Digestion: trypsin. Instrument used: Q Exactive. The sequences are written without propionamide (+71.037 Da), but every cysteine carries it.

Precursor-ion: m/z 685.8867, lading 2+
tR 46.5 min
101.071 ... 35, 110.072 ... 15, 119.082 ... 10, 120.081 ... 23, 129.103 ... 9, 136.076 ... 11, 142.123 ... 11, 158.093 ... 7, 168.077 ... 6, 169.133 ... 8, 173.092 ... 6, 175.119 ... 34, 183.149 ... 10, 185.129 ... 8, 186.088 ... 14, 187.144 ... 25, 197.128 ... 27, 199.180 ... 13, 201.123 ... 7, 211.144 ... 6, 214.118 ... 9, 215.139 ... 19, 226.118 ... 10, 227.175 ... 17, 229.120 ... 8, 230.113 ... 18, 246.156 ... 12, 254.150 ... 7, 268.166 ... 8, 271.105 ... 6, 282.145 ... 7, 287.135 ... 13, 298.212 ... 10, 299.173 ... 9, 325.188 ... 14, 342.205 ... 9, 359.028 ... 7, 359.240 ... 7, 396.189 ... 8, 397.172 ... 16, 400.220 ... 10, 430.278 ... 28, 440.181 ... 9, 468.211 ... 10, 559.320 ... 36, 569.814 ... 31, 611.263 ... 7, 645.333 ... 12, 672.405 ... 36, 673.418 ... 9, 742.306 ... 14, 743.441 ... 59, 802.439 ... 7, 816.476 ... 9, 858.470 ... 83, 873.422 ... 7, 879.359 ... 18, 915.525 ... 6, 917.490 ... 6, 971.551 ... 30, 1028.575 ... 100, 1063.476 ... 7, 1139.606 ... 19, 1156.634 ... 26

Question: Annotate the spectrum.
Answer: y1 = 175.12; y2 = 246.16; y3 = 359.24; y4 = 430.28; y5 = 559.32; y6 = 672.41; y7 = 743.44; y8 = 858.47; y9 = 971.55; y10 = 1028.58; y11 = 1156.63; b2 = 215.14; b4 = 400.22; y1-NH3 = 158.09; y11-NH3 = 1139.61; y11-H2O 2+ = 569.81; b2-H2O = 197.13; b3-H2O = 325.19; a2 = 187.14; int(AL) = 185.13; int(QG) = 186.09; int(LD-CO) = 201.12; int(LD) = 229.12; int(TQ) = 230.11; int(TQG) = 287.14; int(QGL) = 299.17; Q immonium = 101.07

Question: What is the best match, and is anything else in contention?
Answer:
#1 LTQGLDALEALAR (prob. 0.99)